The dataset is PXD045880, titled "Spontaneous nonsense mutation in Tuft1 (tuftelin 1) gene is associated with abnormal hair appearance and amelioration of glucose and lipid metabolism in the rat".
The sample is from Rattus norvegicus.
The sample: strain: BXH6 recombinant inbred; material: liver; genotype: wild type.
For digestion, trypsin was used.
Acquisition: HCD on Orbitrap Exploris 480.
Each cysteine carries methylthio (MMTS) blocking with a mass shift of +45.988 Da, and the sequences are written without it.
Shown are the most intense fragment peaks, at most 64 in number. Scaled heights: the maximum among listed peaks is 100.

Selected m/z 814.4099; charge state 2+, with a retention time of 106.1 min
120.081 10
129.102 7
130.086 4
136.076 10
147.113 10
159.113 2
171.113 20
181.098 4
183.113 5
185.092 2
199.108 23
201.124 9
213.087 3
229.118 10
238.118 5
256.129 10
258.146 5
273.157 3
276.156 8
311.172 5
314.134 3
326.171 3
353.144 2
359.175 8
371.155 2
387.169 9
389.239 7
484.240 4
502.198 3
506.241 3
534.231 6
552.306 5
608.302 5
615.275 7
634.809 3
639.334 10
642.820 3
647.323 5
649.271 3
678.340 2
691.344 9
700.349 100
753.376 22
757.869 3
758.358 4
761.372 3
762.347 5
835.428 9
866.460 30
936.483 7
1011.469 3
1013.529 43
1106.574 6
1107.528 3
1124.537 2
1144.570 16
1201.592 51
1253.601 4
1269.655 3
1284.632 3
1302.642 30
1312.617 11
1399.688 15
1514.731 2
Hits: {"LDPTGMFLNSYLEK": "very strong, 99%"}
Calculated monoisotopic mass: 1626.7963 Da
Backbone bonds with an ion: 13 of 13
From protein: L-gulonolactone oxidase (Gulo, P10867)
Residues: 424-437
Taxon: Rattus norvegicus
Ions assigned:
ion	m/z
y12^2	700.349
y10	1201.592
y8	1013.529
y11	1302.642
y7	866.460
int. PT	199.108
y6	753.376
int. PT-CO	171.113
y9	1144.570
y12	1399.688
y1	147.113
y5	639.334
F immonium	120.081
b2	229.118
int. PTG	256.129
Y immonium	136.076
int. PTGM	387.169
y12-H2O^2	691.344
a2	201.124
y2	276.156
y1-H2O	129.102
b6	615.275
y3	389.239
y4	552.306
b7	762.347
int. PTGMFL	647.323
y2-H2O	258.146
int. PTG-H2O	238.118
y1-NH3	130.086
int. PT-H2O	181.098
b5	484.240
int. MFLN	506.241
y13^2	757.869
y11-H2O	1284.632
int. DP	213.087
int. DPT	314.134
y11-H2O^2	642.820
b3	326.171
int. DPTG	371.155
int. DP-CO	185.092
y13	1514.731